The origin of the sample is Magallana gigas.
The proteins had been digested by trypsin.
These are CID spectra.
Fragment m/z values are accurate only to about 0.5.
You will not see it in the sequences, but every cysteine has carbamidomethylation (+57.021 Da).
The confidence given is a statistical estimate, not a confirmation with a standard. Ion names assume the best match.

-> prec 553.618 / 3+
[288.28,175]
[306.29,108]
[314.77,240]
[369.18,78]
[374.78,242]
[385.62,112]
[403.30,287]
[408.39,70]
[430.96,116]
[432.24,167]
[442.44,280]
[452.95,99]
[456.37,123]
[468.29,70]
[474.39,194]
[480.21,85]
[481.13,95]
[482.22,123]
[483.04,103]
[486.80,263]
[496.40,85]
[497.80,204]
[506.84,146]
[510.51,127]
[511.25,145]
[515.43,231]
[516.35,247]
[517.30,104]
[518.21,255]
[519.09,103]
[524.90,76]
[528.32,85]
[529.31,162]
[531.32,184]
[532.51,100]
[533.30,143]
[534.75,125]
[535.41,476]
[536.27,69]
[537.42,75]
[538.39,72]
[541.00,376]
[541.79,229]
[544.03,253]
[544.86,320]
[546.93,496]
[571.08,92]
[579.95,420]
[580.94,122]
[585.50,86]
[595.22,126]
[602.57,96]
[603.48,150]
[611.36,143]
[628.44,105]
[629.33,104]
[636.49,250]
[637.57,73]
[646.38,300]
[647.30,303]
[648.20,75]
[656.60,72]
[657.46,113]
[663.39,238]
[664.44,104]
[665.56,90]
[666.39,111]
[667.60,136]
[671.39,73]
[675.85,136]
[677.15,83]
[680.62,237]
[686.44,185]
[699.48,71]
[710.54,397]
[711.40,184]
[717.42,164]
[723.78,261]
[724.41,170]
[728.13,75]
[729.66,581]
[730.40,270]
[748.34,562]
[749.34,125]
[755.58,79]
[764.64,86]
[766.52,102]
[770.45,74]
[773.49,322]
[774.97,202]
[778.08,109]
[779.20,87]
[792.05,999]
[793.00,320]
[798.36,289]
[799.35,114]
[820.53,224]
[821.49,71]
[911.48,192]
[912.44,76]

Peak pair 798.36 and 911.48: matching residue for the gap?
Measured gap 113.12 versus residue mass 113.08: a match to leucine or isoleucine (L/I).

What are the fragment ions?
288.28 [y2], 403.30 [y3], 518.21 [y4], 647.30 [y5], 748.34 [y6], 680.62 [y11++], 729.66 [y12++], 773.49 [y13++], 699.48 [b6], 798.36 [b7], 911.48 [b8], 456.37 [b8++], 506.84 [b9++], 686.44 [b12++], 519.09 [y4 isotope], 648.20 [y5 isotope], 749.34 [y6 isotope], 799.35 [b7 isotope], 912.44 [b8 isotope]

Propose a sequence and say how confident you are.
ISVFHDVITEDDLR (99%)

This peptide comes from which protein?
Prolyl 4-hydroxylase N-terminal domain-containing protein (A0A8W8LEK0), residues 301 to 314; number of other genes with the same peptide: 1.

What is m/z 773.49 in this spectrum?
At m/z 773.49: y13++, corresponding to the last 13 residues (SVFHDVITEDDLR), charge 2+.

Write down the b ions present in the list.
b6, b7, b8, b9 and b12.